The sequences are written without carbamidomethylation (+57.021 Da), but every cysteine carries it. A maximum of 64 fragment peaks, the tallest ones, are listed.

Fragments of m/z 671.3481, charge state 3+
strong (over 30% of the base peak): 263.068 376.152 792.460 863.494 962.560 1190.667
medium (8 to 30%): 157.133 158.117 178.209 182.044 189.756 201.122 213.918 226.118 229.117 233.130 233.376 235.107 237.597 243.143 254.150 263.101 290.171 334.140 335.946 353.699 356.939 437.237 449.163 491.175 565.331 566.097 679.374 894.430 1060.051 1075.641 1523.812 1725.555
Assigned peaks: none
Assignment: not identified
Observed mass: 2011.022 Da

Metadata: The origin of the sample is Flavobacterium johnsoniae UW101. Enzyme used for proteolysis: trypsin. Instrument of acquisition: Orbitrap Fusion Lumos.